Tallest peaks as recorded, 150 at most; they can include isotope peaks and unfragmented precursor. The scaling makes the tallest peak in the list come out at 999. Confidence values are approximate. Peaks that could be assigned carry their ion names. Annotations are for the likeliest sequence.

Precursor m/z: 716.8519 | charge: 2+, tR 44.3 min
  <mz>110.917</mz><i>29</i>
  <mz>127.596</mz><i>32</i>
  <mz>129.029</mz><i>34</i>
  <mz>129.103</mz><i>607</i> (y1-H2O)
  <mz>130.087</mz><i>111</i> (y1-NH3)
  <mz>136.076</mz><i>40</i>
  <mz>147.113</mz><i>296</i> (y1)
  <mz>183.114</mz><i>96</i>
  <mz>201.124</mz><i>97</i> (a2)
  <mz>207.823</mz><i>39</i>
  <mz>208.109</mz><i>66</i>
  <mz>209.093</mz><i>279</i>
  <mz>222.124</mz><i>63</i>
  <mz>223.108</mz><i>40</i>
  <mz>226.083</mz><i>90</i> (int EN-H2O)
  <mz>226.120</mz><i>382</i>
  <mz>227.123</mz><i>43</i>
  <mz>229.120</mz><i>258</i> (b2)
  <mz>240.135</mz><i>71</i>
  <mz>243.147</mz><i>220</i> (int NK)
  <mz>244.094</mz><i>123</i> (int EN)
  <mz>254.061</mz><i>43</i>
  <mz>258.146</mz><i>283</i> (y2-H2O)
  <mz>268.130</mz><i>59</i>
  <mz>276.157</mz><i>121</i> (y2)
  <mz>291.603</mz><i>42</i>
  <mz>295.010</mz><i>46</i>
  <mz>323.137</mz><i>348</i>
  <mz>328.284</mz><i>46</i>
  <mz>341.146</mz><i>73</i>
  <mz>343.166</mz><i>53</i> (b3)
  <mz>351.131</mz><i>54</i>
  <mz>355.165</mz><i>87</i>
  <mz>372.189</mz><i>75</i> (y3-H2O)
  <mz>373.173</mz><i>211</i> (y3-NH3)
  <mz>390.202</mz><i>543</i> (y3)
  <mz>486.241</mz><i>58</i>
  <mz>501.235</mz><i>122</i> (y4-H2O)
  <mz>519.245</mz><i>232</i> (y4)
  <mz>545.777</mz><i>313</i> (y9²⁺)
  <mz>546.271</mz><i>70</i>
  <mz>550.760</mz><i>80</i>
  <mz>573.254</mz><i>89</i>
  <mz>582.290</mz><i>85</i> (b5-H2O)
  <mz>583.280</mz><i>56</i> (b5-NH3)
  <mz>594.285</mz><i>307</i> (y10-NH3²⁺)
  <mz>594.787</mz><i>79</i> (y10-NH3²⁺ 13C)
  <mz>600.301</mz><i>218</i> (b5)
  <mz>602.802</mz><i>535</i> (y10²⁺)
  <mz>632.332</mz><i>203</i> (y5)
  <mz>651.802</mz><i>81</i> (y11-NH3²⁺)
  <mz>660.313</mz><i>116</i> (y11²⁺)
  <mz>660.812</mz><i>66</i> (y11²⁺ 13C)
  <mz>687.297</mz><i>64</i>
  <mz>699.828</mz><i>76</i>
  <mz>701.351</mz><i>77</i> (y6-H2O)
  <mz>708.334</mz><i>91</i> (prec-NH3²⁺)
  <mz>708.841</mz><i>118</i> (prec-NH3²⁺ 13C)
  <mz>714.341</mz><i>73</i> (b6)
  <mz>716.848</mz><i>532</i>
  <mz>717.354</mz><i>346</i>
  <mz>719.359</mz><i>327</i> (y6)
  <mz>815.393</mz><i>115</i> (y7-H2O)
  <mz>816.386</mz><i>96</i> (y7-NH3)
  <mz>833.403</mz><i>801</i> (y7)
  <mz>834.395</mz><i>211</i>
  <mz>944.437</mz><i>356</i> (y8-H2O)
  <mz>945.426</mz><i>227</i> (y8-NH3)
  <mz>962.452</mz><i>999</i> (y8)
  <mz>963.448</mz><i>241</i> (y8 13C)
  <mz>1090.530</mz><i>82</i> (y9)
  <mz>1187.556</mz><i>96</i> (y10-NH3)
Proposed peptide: IDNKENSLENEK
Confidence: 99%
Modifications: none
Molecular formula: C58H97N17O25
Mass error: +3.6 ppm
Intensity explained: 72%
Neutral mass: 1431.689 Da

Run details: The sample is from Homo sapiens. The method of fragmentation was HCD.